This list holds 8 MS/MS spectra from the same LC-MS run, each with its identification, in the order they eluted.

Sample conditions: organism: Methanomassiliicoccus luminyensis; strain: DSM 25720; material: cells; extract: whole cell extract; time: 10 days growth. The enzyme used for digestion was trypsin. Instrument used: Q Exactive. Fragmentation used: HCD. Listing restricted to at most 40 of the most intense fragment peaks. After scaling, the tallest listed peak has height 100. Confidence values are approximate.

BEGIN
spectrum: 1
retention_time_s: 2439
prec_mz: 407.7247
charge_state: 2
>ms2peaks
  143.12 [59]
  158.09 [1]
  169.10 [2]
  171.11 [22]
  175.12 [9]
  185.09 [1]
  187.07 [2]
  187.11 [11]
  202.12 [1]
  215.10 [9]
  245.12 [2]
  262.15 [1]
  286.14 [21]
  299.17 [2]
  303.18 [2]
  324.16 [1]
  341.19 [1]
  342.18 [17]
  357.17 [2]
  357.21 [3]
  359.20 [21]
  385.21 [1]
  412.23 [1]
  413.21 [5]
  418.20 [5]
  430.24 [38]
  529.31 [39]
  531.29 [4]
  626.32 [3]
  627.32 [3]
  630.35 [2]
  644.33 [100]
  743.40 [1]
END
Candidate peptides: {"AVDVAPSR": "high, 99%"}
Mass error: +0.5 ppm; Neutral mass: 813.435 Da
Assignments: 175.12 y1; 262.15 y2; 359.20 y3; 430.24 y4; 529.31 y5; 644.33 y6; 743.40 y7; 171.11 b2; 286.14 b3; 385.21 b4; 158.09 y1-NH3; 245.12 y2-NH3; 341.19 y3-H2O; 342.18 y3-NH3; 412.23 y4-H2O; 413.21 y4-NH3; 626.32 y6-H2O; 143.12 a2; 357.21 a4; 169.10 int. AP; 185.09 int. PS; 187.11 int. VD-CO; 215.10 int. VD

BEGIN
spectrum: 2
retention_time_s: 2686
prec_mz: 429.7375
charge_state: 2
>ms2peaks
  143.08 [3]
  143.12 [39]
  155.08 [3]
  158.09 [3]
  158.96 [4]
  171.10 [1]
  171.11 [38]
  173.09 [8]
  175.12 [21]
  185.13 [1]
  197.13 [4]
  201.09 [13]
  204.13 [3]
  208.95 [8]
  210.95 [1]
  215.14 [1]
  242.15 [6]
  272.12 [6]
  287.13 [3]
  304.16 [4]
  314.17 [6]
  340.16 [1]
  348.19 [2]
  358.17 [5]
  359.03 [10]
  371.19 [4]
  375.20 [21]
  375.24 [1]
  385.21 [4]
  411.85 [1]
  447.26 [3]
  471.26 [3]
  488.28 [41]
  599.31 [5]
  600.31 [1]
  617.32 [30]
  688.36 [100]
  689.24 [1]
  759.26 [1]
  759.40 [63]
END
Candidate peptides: {"VAAEIAER": "high, 99%"}
Mass error: -0.3 ppm; Neutral mass: 857.460 Da
Assignments: 175.12 y1; 304.16 y2; 375.20 y3; 488.28 y4; 617.32 y5; 688.36 y6; 759.40 y7; 171.11 b2; 242.15 b3; 371.19 b4; 158.09 y1-NH3; 287.13 y2-NH3; 358.17 y3-NH3; 471.26 y4-NH3; 599.31 y5-H2O; 143.12 a2; 143.08 int. AA; 173.09 int. AE-CO; 185.13 int. IA; 201.09 int. AE; 272.12 int. AAE; 314.17 int. AEI; 385.21 int. AAEI

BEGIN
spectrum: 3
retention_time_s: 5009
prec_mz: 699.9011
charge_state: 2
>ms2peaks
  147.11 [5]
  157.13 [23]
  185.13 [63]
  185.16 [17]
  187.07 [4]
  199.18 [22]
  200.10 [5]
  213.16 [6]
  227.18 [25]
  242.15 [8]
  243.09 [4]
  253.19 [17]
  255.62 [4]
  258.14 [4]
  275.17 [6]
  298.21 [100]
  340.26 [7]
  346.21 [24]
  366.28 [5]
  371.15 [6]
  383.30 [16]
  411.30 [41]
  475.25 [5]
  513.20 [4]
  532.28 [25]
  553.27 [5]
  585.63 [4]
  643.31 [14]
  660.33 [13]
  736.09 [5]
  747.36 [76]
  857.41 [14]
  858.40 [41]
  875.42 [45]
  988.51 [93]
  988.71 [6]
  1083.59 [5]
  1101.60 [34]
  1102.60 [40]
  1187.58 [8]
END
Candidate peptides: {"LAIILQSQGEAQK": "high, 99%"}
Mass error: -0.1 ppm; Neutral mass: 1397.788 Da
Assignments: 147.11 y1; 275.17 y2; 346.21 y3; 475.25 y4; 532.28 y5; 660.33 y6; 747.36 y7; 875.42 y8; 988.51 y9; 1101.60 y10; 185.13 b2; 298.21 b3; 411.30 b4; 258.14 y2-NH3; 643.31 y6-NH3; 857.41 y8-H2O; 858.40 y8-NH3; 1083.59 y10-H2O; 157.13 a2; 383.30 a4; 187.07 int. GE; 199.18 int. II-CO; 200.10 int. AQ; 227.18 int. II; 242.15 int. LQ; 340.26 int. IIL; 1102.60 y10 iso1

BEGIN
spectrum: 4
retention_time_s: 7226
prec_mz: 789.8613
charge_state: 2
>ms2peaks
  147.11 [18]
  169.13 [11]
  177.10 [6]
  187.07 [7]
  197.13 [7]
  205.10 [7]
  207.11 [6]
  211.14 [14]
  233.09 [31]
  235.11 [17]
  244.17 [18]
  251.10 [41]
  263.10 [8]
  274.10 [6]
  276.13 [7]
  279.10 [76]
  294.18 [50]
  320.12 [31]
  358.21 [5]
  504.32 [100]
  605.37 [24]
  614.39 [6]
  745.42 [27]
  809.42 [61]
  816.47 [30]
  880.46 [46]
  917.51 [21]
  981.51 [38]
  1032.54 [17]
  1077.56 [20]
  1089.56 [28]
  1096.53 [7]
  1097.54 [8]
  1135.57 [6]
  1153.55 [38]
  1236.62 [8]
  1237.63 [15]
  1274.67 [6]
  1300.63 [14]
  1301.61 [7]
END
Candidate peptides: {"YDFGDTAGM(ox)TPLFK": "high, 99%"}
Mass error: +0.5 ppm; Neutral mass: 1577.708 Da
Assignments: 147.11 y1; 294.18 y2; 504.32 y4; 605.37 y5; 809.42 y7; 880.46 y8; 981.51 y9; 1096.53 y10; 1153.55 y11; 1300.63 y12; 279.10 b2; 745.42 y7-CH4SO; 816.47 y8-CH4SO; 917.51 y9-CH4SO; 1032.54 y10-CH4SO; 1089.56 y11-CH4SO; 251.10 a2; 177.10 int. FG-CO; 205.10 int. FG; 211.14 int. PL; 235.11 int. DF-CO; 263.10 int. DF; 274.10 int. GDT; 320.12 int. DFG; 358.21 int. PLF

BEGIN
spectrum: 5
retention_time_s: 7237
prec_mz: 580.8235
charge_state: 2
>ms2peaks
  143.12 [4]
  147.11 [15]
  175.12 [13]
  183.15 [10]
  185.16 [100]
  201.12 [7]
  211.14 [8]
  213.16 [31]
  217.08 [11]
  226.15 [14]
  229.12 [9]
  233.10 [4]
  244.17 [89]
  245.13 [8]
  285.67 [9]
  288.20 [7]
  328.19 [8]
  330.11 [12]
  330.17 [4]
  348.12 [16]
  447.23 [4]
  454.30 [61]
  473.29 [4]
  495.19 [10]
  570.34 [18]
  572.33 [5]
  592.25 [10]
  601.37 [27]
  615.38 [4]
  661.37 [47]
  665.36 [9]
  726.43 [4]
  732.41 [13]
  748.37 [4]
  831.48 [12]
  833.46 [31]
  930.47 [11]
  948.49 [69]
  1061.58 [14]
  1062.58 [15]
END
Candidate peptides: {"VLDTMFPLPK": "high, 99%"}
Mass error: +1.1 ppm; Neutral mass: 1159.632 Da
Assignments: 147.11 y1; 244.17 y2; 454.30 y4; 601.37 y5; 732.41 y6; 833.46 y7; 948.49 y8; 1061.58 y9; 213.16 b2; 328.19 b3; 226.15 y2-H2O; 930.47 y8-H2O; 185.16 a2; 183.15 int. PL-CO; 201.12 int. LD-CO; 211.14 int. PL; 217.08 int. DT; 229.12 int. LD; 233.10 int. TM; 245.13 int. FP; 330.11 int. DTM-H2O; 330.17 int. LDT; 348.12 int. DTM; 495.19 int. DTMF; 1062.58 y9 iso1

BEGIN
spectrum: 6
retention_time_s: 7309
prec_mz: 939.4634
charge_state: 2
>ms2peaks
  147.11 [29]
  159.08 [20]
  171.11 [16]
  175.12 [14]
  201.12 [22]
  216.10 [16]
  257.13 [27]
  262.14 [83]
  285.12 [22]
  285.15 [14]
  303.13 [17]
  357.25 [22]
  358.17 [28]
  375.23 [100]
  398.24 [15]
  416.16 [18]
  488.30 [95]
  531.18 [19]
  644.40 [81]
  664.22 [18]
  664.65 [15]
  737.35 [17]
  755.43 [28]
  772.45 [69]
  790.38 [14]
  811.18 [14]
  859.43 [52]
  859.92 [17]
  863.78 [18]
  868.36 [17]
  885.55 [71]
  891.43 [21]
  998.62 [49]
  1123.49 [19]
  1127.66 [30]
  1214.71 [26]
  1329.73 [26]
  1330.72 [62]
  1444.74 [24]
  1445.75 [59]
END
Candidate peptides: {"TGGSMDDSELIQGVIIDK": "high, 99%"}
Mass error: +1.8 ppm; Neutral mass: 1876.912 Da
Assignments: 147.11 y1; 262.14 y2; 375.23 y3; 488.30 y4; 644.40 y6; 772.45 y7; 885.55 y8; 998.62 y9; 1127.66 y10; 1214.71 y11; 1329.73 y12; 1444.74 y13; 159.08 b2; 216.10 b3; 303.13 b4; 664.22 b7; 755.43 y7-NH3; 285.12 b4-H2O; 416.16 b5-H2O; 531.18 b6-H2O; 398.24 int. IQGV

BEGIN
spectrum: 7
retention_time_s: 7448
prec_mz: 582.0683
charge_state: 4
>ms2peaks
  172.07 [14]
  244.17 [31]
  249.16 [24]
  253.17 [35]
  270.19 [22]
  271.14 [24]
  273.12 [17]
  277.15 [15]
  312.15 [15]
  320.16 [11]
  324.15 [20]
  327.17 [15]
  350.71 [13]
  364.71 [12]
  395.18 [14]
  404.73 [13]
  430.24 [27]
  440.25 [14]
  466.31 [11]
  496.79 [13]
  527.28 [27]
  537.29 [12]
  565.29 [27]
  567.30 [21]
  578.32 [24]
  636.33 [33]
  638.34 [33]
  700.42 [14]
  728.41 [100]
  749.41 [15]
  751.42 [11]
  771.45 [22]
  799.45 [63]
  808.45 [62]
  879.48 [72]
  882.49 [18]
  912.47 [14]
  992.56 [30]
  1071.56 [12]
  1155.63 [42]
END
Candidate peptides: {"LRPVDFATNGVYLAGLAHWPK": "high, 99%"}
Mass error: +0.5 ppm; Neutral mass: 2324.244 Da
Assignments: 244.17 y2; 430.24 y3; 567.30 y4; 638.34 y5; 751.42 y6; 808.45 y7; 404.73 y7++; 879.48 y8; 440.25 y8++; 992.56 y9; 496.79 y9++; 1155.63 y10; 578.32 y10++; 270.19 b2; 466.31 b4; 728.41 b6; 364.71 b6++; 799.45 b7; 1071.56 b10; 253.17 b2-NH3; 882.49 b8-H2O; 527.28 b10-H2O++; 700.42 a6; 771.45 a7; 172.07 int. NG; 249.16 int. YL-CO; 271.14 int. NGV; 273.12 int. TNG; 277.15 int. YL; 312.15 int. PVD; 320.16 int. FAT; 324.15 int. HW; 395.18 int. AHW

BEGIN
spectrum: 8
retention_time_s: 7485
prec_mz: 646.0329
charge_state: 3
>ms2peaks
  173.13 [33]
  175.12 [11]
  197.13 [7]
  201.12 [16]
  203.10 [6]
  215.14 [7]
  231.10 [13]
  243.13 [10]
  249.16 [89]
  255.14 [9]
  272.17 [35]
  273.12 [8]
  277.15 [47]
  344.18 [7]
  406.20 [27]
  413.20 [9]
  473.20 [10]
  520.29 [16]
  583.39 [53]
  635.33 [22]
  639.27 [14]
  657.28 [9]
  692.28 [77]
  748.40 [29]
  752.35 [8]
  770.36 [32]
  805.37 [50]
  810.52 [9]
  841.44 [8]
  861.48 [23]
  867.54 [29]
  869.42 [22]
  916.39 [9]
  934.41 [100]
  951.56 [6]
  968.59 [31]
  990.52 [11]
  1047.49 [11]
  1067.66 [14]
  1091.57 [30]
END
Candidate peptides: {"HGMFPSLVVTGNIPVVIR": "high, 99%"}
Mass error: +0.2 ppm; Neutral mass: 1935.077 Da
Assignments: 175.12 y1; 583.39 y5; 810.52 y7; 867.54 y8; 968.59 y9; 1067.66 y10; 473.20 b4; 657.28 b6; 770.36 b7; 869.42 b8; 951.56 y9-NH3; 639.27 b6-H2O; 752.35 b7-H2O; 841.44 a8; 273.12 int. TGN